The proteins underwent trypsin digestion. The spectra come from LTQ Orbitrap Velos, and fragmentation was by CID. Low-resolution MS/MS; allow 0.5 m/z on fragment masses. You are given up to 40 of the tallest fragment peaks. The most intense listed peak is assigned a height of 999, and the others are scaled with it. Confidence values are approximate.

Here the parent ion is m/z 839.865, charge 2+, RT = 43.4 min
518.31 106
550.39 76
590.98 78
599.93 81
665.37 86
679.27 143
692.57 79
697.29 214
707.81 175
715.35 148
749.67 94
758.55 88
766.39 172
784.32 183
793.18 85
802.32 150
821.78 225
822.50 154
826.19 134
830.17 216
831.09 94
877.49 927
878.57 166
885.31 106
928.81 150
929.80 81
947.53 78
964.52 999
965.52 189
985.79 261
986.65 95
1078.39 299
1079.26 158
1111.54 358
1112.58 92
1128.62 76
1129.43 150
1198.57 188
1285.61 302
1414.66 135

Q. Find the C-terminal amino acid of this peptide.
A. Lysine (K).

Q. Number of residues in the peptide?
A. The peptide has 14 residues.

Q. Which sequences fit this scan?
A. TYESSFSPDFEQNK, probability 99%

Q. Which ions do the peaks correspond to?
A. 518.31 y4, 550.39 b5-H2O, 590.98 y10-H2O++, 599.93 y10++, 665.37 y5, 697.29 b6-H2O, 707.81 y12++, 715.35 b6, 784.32 b7-H2O, 802.32 b7, 877.49 y7, 878.57 y7 13C, 947.53 y8-NH3, 964.52 y8, 965.52 y8 13C, 1111.54 y9, 1112.58 y9 13C, 1198.57 y10, 1285.61 y11, 1414.66 y12

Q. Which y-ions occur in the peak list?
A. y4, y5, y7, y8, y9, y10, y11 and y12.

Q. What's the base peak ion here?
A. It is y8 at m/z 964.52: the last 8 residues (SPDFEQNK), charge 1+.

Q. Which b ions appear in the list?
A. b6 and b7.